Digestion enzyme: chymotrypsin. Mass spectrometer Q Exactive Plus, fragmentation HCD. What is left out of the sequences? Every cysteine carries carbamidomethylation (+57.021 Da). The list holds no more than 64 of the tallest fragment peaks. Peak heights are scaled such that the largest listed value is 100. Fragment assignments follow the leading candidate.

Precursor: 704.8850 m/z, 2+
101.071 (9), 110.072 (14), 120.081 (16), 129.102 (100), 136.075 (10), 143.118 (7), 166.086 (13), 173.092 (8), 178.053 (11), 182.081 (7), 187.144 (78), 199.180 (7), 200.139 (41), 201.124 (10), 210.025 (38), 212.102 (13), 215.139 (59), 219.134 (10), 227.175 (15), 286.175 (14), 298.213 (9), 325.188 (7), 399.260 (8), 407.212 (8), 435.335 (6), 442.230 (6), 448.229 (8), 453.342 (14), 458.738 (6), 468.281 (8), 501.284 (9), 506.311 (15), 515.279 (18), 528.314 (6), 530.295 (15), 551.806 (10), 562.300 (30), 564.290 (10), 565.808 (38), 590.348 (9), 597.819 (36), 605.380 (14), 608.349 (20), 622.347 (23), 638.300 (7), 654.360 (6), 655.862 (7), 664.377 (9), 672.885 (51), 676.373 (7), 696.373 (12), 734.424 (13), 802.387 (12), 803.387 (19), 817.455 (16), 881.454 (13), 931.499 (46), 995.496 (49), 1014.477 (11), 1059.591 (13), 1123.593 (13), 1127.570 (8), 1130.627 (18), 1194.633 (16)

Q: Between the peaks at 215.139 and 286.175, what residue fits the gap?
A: Here the gap is 71.036, a match for alanine (A) with its residue mass of 71.037.

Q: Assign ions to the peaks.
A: 166.086 [y1]; 506.311 [y4]; 605.380 [y5]; 734.424 [y6]; 881.454 [y7]; 995.496 [y8]; 1123.593 [y9]; 562.300 [y9++]; 1194.633 [y10]; 597.819 [y10++]; 654.360 [y11++]; 215.139 [b2]; 286.175 [b3]; 528.314 [b5]; 565.808 [b10++]; 622.347 [b11++]; 817.455 [y7-CH4SO]; 931.499 [y8-CH4SO]; 1059.591 [y9-CH4SO]; 1130.627 [y10-CH4SO]; 187.144 [a2]; 672.885 [p-CH4SO++]; 696.373 [p-NH3++]; 200.139 [AK internal]; 120.081 [imm F]

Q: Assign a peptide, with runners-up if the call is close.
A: TLAKNM[+15.9949]EVRAIF
Confidence: very high

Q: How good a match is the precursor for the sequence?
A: A theoretical m/z of 704.8845 puts the error at +0.7 ppm.

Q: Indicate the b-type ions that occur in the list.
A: b2, b3, b5, b10 and b11.

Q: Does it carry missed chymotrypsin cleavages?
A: Yes: after L2 (1 in all).

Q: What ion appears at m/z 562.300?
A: The peak at m/z 562.300 is the ion y9++, which here means the last 9 residues (KNMEVRAIF), charge 2+.